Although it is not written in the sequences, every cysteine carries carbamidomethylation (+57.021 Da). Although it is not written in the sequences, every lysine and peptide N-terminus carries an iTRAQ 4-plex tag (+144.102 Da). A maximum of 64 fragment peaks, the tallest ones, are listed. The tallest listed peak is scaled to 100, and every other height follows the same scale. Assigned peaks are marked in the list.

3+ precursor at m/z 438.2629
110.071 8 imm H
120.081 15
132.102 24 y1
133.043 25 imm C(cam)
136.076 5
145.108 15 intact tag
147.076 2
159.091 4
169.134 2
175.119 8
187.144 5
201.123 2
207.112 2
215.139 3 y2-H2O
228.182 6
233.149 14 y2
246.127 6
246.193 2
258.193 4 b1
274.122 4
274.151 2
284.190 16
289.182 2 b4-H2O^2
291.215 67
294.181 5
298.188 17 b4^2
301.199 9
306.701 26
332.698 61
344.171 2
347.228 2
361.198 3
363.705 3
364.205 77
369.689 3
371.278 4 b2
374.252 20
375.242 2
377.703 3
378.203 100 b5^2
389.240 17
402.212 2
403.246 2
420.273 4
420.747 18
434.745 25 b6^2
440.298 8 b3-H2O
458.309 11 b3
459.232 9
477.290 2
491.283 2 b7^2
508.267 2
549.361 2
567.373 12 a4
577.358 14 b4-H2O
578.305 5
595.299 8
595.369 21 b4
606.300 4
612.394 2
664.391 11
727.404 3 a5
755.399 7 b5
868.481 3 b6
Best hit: LLSHCLLVTL (prob. 99%)
PTMs: only the fixed ones; Elemental formula: C57[13C]3H105N14[15N]O15S; Mass error: -2.9 ppm; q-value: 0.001; Cleavage: one end was not made by the enzyme

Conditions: Taxon: Mus musculus. The sample: material: sperm; itraq mix: Cmtm4 knockout and wild type. Enzyme used for proteolysis: trypsin. Tandem mass spectra were obtained on Q Exactive.